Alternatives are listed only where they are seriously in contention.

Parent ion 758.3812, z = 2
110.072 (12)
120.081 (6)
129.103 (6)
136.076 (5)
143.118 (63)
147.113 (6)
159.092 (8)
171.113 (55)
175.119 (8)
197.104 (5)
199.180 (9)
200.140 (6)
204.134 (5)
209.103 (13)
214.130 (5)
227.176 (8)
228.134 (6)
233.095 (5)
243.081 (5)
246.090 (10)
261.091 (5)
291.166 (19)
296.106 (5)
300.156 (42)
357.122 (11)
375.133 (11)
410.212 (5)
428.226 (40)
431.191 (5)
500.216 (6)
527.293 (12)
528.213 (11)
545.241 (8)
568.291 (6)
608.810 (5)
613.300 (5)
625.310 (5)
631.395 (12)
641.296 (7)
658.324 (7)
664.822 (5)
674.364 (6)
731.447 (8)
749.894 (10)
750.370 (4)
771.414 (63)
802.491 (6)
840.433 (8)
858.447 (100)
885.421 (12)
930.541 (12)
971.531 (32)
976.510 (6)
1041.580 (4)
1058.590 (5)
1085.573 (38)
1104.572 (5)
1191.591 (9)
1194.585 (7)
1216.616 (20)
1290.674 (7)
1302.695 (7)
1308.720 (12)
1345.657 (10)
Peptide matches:
1. GIEMNISPFVHGSK	99%
Mass error: -4.8 ppm; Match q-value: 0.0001; Order not shown by the fragments: G1-I2, G12-S13
Ions assigned: 858.447: y8; 143.118: a2; 771.414: y7; 171.113: b2; 300.156: b3; 428.226: y4; 1085.573: y10; 971.531: y9; 1216.616: y11; 291.166: y3; 527.293: y5; 110.072: immonium H; 375.133: internal-EMN; 528.213: b5-NH3; 357.122: internal-EMN-H2O; 246.090: internal-MN; 1345.657: y12; 840.433: y8-H2O; 545.241: b5; 641.296: b6-NH3; 658.324: b6; 228.134: internal-NI; 147.113: y1; 200.140: internal-NI-CO; 129.103: y1-H2O; 120.081: immonium F; 674.364: y6; 243.081: internal-EM-H2O; 608.810: y11++; 613.300: b11++; 625.310: internal-PFVHGS; 664.822: y12-NH3++; 261.091: internal-EM; 233.095: internal-EM-CO; 410.212: y4-H2O; 431.191: b4

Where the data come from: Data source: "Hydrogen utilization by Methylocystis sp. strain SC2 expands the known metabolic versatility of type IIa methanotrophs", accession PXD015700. The sample comes from Methylocystis hydrogenophila. Conditions of this sample: strain: SC2; material: cells. Enzyme: trypsin. Recorded on Q Exactive.